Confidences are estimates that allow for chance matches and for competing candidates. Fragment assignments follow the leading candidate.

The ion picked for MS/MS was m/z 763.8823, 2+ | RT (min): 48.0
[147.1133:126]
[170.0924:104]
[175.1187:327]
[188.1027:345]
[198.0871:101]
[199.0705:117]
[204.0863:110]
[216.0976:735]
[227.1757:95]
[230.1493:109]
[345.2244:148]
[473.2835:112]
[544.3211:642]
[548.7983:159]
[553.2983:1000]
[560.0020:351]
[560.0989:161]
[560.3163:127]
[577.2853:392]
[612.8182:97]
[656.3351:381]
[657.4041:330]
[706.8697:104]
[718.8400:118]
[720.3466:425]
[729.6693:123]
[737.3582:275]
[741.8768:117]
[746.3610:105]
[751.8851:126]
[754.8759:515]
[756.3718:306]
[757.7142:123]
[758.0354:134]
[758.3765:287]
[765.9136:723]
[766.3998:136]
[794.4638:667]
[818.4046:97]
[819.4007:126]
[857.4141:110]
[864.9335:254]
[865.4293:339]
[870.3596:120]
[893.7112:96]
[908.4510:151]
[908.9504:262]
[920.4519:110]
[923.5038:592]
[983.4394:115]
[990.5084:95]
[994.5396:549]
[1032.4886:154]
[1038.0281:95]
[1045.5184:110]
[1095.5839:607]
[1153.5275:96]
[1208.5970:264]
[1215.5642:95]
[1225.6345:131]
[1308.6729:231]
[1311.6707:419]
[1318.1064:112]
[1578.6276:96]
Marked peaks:
y1 +R: 175.1187
y3 +GL: 345.2244
y4 +Q: 473.2835
y5 +A: 544.3211
y6 +I: 657.4041
y7 +H: 794.4638
y8 +E: 923.5038
y9 +A: 994.5396
y10 +T: 1095.5839
y11^2 +E: 612.8182
y12 +S: 1311.6707
y12^2: 656.3351
b2 +TN: 216.0976
b8: 870.3596
b9 +I: 983.4394
b2-18: 198.0871
b2-17: 199.0705
a2: 188.1027
prec-18^2: 754.8759
Putative peptide: TNSETAEHIAQGLR [99%]
Explained intensity: 44%; Bond coverage: 11 of 13; Protein match: Tyrosine-protein kinase BTK (BTK, Q06187); Protein positions: 602-615; Taxon: Homo sapiens; Residues the ladder does not order: T1-N2, G12-L13

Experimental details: Taxon: Homo sapiens. Conditions of this sample: strain: NB4; material: cells; medium: RPMI-1640; method: label-free nanoLC-MS/MS, Q Exactive, Top10 HCD. The data were collected using HCD fragmentation.